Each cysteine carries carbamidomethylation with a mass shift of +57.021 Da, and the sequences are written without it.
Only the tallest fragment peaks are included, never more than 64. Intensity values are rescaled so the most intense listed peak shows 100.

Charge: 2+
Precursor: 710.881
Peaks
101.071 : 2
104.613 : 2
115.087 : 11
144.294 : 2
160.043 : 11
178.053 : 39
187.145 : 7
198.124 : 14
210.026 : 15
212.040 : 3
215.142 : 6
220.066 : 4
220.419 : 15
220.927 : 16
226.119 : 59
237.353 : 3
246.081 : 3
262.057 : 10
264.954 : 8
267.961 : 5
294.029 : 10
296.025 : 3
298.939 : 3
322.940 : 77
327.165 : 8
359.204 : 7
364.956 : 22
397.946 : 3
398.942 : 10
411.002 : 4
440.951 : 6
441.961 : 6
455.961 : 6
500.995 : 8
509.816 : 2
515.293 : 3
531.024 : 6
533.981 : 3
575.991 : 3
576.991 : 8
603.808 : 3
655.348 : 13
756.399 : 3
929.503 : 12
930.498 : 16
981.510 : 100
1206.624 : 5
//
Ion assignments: y3 +PSR at 359.204 | y6 +PAQ at 655.348 | y7 +T at 756.399 | y9 +PQ at 981.510 | y11 +PQ at 1206.624 | y11^2 at 603.808 | b2 +IT at 215.142 | a2 at 187.145 | internal TPQ at 327.165 | Imm-Q at 101.071
Suggested sequence: ITPQPQTPAQPSR
P(correct): 90%
Mods: none; Chemical formula: C61H101N19O20; Calculated monoisotopic mass: 1419.7470 Da; Explained intensity: 26%; Neutral mass: 1419.747 Da

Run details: The proteins underwent trypsin digestion. The spectra were recorded on Orbitrap Fusion. The peak lists were processed by MaxQuant, which moves fragments of known charge to their 1+ m/z.